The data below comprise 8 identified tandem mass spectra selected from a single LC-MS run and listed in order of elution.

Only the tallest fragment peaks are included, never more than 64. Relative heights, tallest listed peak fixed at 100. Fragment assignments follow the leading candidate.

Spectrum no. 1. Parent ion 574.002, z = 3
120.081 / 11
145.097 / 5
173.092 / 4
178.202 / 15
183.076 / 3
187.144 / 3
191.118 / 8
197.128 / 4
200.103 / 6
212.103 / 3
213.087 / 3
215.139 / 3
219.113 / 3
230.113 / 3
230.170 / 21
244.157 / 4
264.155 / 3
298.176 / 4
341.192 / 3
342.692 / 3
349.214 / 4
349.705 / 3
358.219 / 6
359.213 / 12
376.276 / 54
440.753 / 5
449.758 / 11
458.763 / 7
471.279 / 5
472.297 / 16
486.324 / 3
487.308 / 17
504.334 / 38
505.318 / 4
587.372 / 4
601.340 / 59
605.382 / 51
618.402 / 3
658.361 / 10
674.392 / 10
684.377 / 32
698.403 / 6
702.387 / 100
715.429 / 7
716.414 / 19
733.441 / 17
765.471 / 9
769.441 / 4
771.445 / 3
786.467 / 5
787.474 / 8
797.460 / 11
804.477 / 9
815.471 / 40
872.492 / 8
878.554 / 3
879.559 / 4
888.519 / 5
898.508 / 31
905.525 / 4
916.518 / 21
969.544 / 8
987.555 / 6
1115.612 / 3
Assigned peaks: 376.276 [y1 +K(+229.16)] | 504.334 [y2 +Q] | 605.382 [y3 +T] | 733.441 [y4 +Q] | 804.477 [y5 +A] | 905.525 [y6 +T] | 359.213 [b1 +(+229.16)-E] | 472.297 [b2 +L] | 601.340 [b3 +E] | 702.387 [b4 +T] | 815.471 [b5 +L] | 916.518 [b6 +T] | 987.555 [b7 +A] | 1115.612 [b8 +Q] | 486.324 [y2-H2O] | 487.308 [y2-NH3] | 244.157 [y2-NH3++] | 587.372 [y3-H2O] | 715.429 [y4-H2O] | 716.414 [y4-NH3] | 358.219 [y4-H2O++] | 786.467 [y5-H2O] | 684.377 [b4-H2O] | 797.460 [b5-H2O] | 898.508 [b6-H2O] | 969.544 [b7-H2O] | 674.392 [a4] | 787.474 [a5] | 888.519 [a6] | 145.097 [internal-TA-CO] | 173.092 [internal-TA] | 187.144 [internal-TL-CO] | 197.128 [internal-TL-H2O] | 200.103 [internal-AQ] | 212.103 [internal-QT-H2O] | 215.139 [internal-TL] | 230.113 [internal-QT] | 230.170 [cleaved tag]
Plausible peptides:
  (+229.16)-ELETLTAQTQK(+229.16) - 99%

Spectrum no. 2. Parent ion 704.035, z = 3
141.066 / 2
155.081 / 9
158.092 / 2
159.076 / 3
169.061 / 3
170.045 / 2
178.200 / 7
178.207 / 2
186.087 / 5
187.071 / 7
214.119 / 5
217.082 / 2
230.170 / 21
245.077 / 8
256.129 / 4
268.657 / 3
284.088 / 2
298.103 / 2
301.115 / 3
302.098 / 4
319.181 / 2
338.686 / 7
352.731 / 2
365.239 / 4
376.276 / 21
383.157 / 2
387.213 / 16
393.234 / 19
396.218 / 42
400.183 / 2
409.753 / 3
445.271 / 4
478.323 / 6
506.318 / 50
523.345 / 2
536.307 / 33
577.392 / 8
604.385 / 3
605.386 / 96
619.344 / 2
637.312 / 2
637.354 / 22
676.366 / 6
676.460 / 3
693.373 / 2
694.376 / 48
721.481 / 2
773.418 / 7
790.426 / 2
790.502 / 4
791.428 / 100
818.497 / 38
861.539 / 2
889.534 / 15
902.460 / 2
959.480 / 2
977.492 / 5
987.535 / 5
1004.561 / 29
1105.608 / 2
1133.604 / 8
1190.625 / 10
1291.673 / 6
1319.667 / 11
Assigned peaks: 376.276 [y1 +K(+229.16)] | 536.307 [y2 +C(+57.02)] | 268.657 [y2++] | 637.354 [y3 +T] | 319.181 [y3++] | 694.376 [y4 +G] | 791.428 [y5 +P] | 396.218 [y5++] | 977.492 [y7 +GE] | 393.234 [b1 +(+229.16)-Y] | 506.318 [b2 +L] | 605.386 [b3 +V] | 818.497 [b5 +VN] | 889.534 [b6 +A] | 1004.561 [b7 +D] | 1133.604 [b8 +E] | 1190.625 [b9 +G] | 1319.667 [b10 +E] | 619.344 [y3-H2O] | 676.366 [y4-H2O] | 338.686 [y4-H2O++] | 773.418 [y5-H2O] | 387.213 [y5-H2O++] | 902.460 [y6-H2O] | 959.480 [y7-H2O] | 987.535 [b7-NH3] | 365.239 [a1] | 478.323 [a2] | 577.392 [a3] | 790.502 [a5] | 861.539 [a6] | 1105.608 [a8] | 1291.673 [a10] | 141.066 [internal-GT-H2O] | 155.081 [internal-PG] | 158.092 [internal-NA-CO] | 159.076 [internal-GT] | 186.087 [internal-NA] | 187.071 [internal-AD] | 214.119 [internal-VN] | 217.082 [internal-DE-CO] | 245.077 [internal-DE] | 256.129 [internal-PGT] | 284.088 [internal-DEG-H2O] | 301.115 [internal-NAD] | 302.098 [internal-DEG] | 400.183 [internal-VNAD] | 230.170 [cleaved tag]
Plausible peptides:
  (+229.16)-YLVVNADEGEPGTC(+57.02)K(+229.16) - 99%

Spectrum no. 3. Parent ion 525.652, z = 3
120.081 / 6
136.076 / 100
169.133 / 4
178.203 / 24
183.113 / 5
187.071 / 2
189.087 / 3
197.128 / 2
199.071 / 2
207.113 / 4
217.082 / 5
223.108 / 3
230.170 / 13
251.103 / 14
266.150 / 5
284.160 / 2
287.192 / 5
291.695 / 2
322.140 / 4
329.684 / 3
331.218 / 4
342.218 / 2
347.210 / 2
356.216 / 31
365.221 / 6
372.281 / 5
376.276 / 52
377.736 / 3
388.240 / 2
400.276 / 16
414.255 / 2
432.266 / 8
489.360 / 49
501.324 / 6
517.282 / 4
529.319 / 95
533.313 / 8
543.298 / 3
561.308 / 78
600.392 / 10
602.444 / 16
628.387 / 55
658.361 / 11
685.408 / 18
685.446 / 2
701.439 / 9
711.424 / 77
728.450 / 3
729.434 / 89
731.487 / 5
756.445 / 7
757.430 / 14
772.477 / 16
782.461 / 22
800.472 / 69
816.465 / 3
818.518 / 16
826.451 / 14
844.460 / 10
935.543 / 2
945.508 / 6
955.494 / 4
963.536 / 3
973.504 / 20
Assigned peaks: 376.276 [y1 +K(+229.16)] | 489.360 [y2 +L] | 602.444 [y3 +L] | 731.487 [y4 +E] | 818.518 [y5 +S] | 331.218 [b1 +(+229.16)-T] | 432.266 [b2 +T] | 561.308 [b3 +E] | 658.361 [b4 +P] | 757.430 [b5 +V] | 844.460 [b6 +S] | 973.504 [b7 +E] | 414.255 [b2-H2O] | 543.298 [b3-H2O] | 826.451 [b6-H2O] | 955.494 [b7-H2O] | 533.313 [a3] | 729.434 [a5] | 816.465 [a6] | 945.508 [a7] | 266.150 [internal-PVS-H2O] | 284.160 [internal-PVS] | 356.216 [internal-ELL] | 230.170 [cleaved tag]
Plausible peptides:
  (+229.16)-TTEPVSELLK(+229.16) - 99%

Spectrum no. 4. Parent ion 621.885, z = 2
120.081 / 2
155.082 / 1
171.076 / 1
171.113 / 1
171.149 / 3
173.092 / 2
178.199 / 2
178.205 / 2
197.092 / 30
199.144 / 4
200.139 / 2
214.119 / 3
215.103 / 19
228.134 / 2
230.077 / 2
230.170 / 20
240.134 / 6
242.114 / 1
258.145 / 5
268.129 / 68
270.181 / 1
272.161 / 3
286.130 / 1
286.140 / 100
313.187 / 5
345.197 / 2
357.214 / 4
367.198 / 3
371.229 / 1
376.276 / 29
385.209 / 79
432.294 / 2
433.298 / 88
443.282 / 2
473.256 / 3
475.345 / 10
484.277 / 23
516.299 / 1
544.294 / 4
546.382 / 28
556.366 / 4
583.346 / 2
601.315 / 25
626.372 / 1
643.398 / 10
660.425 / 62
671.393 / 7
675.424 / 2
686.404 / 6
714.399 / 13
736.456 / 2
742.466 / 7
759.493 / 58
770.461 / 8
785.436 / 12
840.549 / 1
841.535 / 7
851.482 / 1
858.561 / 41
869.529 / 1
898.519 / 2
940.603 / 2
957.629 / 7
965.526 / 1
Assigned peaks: 376.276 [y1 +K(+229.16)] | 433.298 [y2 +G] | 546.382 [y3 +I] | 660.425 [y4 +N] | 759.493 [y5 +V] | 858.561 [y6 +V] | 957.629 [y7 +V] | 215.103 [b2 +(+42.01)-AT] | 286.140 [b3 +A] | 385.209 [b4 +V] | 484.277 [b5 +V] | 583.346 [b6 +V] | 643.398 [y4-NH3] | 742.466 [y5-NH3] | 841.535 [y6-NH3] | 940.603 [y7-NH3] | 197.092 [b2-H2O] | 268.129 [b3-H2O] | 367.198 [b4-H2O] | 258.145 [a3] | 357.214 [a4] | 155.082 [internal-TA-H2O] | 171.113 [internal-AV] | 171.149 [internal-VV-CO] | 173.092 [internal-TA] | 199.144 [internal-VV] | 200.139 [internal-NI-CO] | 214.119 [internal-VN] | 228.134 [internal-NI] | 270.181 [internal-AVV] | 272.161 [internal-TAV] | 313.187 [internal-VVN] | 371.229 [internal-TAVV] | 230.170 [cleaved tag]
Plausible peptides:
  (+42.01)-ATAVVVNIGK(+229.16) - 99%

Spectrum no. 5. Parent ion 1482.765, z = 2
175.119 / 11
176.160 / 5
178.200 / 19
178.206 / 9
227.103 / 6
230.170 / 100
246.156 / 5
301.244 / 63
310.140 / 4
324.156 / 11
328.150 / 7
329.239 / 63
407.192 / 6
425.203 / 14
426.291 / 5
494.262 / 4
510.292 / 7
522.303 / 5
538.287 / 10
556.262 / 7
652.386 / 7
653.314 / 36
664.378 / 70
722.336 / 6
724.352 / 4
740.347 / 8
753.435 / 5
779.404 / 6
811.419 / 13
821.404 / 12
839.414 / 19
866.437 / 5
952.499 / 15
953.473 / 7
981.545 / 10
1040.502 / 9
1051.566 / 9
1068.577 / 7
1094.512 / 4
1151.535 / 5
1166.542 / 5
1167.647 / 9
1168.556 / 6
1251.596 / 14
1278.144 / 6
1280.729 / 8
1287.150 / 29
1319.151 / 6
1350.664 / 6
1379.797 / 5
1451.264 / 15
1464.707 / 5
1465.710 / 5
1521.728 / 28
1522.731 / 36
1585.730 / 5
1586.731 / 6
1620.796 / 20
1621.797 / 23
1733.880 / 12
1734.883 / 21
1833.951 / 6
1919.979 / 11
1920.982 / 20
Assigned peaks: 175.119 [y1 +R] | 246.156 [y2 +A] | 522.303 [y4 +YL] | 664.378 [y6 +AA] | 779.404 [y7 +D] | 866.437 [y8 +S] | 953.473 [y9 +S] | 1040.502 [y10 +S] | 1168.556 [y11 +Q] | 1585.730 [y15] | 329.239 [b1 +(+229.16)-V] | 426.291 [b2 +P] | 652.386 [b4 +PE] | 753.435 [b5 +T] | 981.545 [b7 +ID] | 1068.577 [b8 +S] | 1167.647 [b9 +V] | 1280.729 [b10 +I] | 1379.797 [b11 +V] | 1151.535 [y11-NH3] | 1251.596 [y12-CH4SO] | 1350.664 [y13-CH4SO] | 1464.707 [y14-CH4SO] | 1521.728 [y15-CH4SO] | 1620.796 [y16-CH4SO] | 1733.880 [y17-CH4SO] | 1919.979 [y19-CH4SO] | 301.244 [a1] | 310.140 [internal-PET-H2O] | 324.156 [internal-PPE] | 328.150 [internal-PET] | 425.203 [internal-PPET] | 538.287 [internal-PPETI] | 556.262 [internal-PETID] | 653.314 [internal-PPETID] | 230.170 [cleaved tag] | 1465.710 [y14-CH4SO isotope] | 1522.731 [y15-CH4SO isotope] | 1586.731 [y15 isotope] | 1621.797 [y16-CH4SO isotope] | 1734.883 [y17-CH4SO isotope] | 1920.982 [y19-CH4SO isotope]
Plausible peptides:
  (+229.16)-VPPETIDSVIVGNVM(+15.99)QSSSDAAYLAR - 99%

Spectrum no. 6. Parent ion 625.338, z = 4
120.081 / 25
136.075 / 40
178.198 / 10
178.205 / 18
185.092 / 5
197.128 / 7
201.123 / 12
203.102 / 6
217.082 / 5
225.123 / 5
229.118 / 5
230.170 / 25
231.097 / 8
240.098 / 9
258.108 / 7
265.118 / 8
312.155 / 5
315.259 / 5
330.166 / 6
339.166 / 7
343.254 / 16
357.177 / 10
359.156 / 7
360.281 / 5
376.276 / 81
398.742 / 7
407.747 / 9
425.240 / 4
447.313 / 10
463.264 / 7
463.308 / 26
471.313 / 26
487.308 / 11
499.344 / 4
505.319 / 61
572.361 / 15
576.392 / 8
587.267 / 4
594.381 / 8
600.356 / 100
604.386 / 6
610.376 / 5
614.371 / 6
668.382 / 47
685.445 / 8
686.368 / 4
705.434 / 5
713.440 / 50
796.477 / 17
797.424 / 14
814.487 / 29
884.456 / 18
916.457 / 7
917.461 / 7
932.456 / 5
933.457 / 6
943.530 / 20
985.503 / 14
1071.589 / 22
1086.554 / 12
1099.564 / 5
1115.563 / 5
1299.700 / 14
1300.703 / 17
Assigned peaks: 376.276 [y1 +K(+229.16)] | 505.319 [y2 +E] | 668.382 [y3 +Y] | 797.424 [y4 +E] | 884.456 [y5 +S] | 985.503 [y6 +T] | 1086.554 [y7 +T] | 343.254 [b1 +(+229.16)-I] | 471.313 [b2 +Q] | 600.356 [b3 +E] | 713.440 [b4 +I] | 814.487 [b5 +T] | 943.530 [b6 +E] | 1071.589 [b7 +Q] | 1299.700 [b9 +LD] | 487.308 [y2-H2O] | 796.477 [b5-H2O] | 315.259 [a1] | 572.361 [a3] | 685.445 [a4] | 185.092 [internal-TT-H2O] | 201.123 [internal-LD-CO] | 203.102 [internal-TT] | 217.082 [internal-SE] | 229.118 [internal-LD] | 231.097 [internal-TE] | 240.098 [internal-QE-H2O] | 258.108 [internal-QE] | 312.155 [internal-DIT-H2O] | 330.166 [internal-DIT] | 357.177 [internal-QLD] | 359.156 [internal-TEQ] | 136.075 [Y immonium] | 230.170 [cleaved tag] | 1300.703 [b9 isotope]
Plausible peptides:
  (+229.16)-IQEITEQLDITTSEYEK(+229.16) - 99%

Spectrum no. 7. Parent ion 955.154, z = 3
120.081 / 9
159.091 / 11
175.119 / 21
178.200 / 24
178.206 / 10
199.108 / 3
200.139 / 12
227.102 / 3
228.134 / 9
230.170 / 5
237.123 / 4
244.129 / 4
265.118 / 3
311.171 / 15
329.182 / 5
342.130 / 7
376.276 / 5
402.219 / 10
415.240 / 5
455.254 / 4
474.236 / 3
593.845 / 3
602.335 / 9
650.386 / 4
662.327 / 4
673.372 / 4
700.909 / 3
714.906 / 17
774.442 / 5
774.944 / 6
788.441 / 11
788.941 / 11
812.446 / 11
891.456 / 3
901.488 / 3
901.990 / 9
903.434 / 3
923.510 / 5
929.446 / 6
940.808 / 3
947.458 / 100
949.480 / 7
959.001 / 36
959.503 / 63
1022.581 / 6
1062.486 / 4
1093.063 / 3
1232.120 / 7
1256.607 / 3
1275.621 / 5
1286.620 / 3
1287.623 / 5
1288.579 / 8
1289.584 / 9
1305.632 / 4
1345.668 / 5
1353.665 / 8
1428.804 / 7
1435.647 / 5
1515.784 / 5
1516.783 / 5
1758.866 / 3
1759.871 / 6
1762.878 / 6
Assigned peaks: 175.119 [y1 +R] | 662.327 [y5] | 947.458 [y8 +PST] | 474.236 [y8++] | 1062.486 [y9 +D] | 1288.579 [y11 +PE] | 1435.647 [y12 +F] | 402.219 [b2 +(+229.16)-GD] | 602.335 [b4 +TV] | 673.372 [b5 +A] | 415.240 [b6++ +R] | 593.845 [b9++ +PLF] | 650.386 [b10++ +L] | 1428.804 [b11 +E] | 714.906 [b11++] | 788.441 [b12++ +F] | 901.488 [b14++ +PE] | 959.001 [b15++ +D] | 929.446 [y8-H2O] | 812.446 [b6-NH3] | 455.254 [b7-NH3++] | 1022.581 [b8-NH3] | 1093.063 [b18-NH3++] | 949.480 [prec-NH3+++] | 199.108 [internal-PE-CO] | 227.102 [internal-PE] | 342.130 [internal-PED] | 120.081 [F immonium] | 159.091 [W immonium] | 230.170 [cleaved tag] | 788.941 [b12++ isotope] | 959.503 [b15++ isotope] | 1289.584 [y11 isotope]
Plausible peptides:
  (+229.16)-GDTVARPLFLEFPEDPSTWSVDR - 99%

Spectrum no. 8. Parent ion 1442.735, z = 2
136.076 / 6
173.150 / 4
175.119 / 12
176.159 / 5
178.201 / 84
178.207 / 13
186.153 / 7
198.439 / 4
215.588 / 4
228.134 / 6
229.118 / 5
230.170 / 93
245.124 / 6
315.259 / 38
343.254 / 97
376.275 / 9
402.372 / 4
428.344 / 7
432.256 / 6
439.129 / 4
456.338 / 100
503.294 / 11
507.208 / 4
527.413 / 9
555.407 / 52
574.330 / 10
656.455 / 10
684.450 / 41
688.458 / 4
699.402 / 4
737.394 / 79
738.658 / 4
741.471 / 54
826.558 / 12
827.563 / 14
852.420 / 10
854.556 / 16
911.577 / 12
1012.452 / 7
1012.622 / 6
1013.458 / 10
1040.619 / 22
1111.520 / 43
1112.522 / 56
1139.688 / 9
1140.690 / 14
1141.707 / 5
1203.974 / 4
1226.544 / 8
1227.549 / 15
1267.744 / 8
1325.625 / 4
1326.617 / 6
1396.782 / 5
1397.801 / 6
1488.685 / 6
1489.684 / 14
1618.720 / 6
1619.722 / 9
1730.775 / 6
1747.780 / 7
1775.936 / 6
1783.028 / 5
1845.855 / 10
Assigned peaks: 175.119 [y1 +R] | 432.256 [y4 +GLS] | 503.294 [y5 +A] | 574.330 [y6 +A] | 737.394 [y7 +Y] | 852.420 [y8 +D] | 1012.452 [y9 +C(+57.02)] | 1111.520 [y10 +V] | 1226.544 [y11 +D] | 1325.625 [y12 +V] | 1488.685 [y13 +Y] | 343.254 [b1 +(+229.16)-I] | 456.338 [b2 +L] | 555.407 [b3 +V] | 684.450 [b4 +E] | 741.471 [b5 +G] | 854.556 [b6 +I] | 911.577 [b7 +G] | 1040.619 [b8 +E] | 1139.688 [b9 +V] | 1267.744 [b10 +Q] | 1396.782 [b11 +E] | 245.124 [y2-NH3] | 315.259 [a1] | 428.344 [a2] | 527.413 [a3] | 656.455 [a4] | 826.558 [a6] | 1012.622 [a8] | 228.134 [internal-VQ] | 229.118 [internal-VE] | 439.129 [internal-C(+57.02)DY] | 507.208 [internal-EYVD] | 136.076 [Y immonium] | 230.170 [cleaved tag] | 1112.522 [y10 isotope]
Plausible peptides:
  (+229.16)-ILVEGIGEVQEYVDVC(+57.02)DYAAGLSR - 99%

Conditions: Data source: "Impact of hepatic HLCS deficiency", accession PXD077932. This one is from Mus musculus. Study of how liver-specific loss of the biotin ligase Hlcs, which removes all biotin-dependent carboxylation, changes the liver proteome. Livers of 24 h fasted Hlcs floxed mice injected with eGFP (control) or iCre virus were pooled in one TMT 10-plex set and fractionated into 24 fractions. Recorded for this sample: run type: fraction series; material: liver; genotype: Hlcs floxed; time: 24 h fasted; tmt mix: eGFP-injected control and iCre-injected Hlcs liver knockout; fraction: 2. Peptides were generated by digestion with trypsin. Precursors were fragmented using HCD; instrument: Orbitrap Fusion Lumos.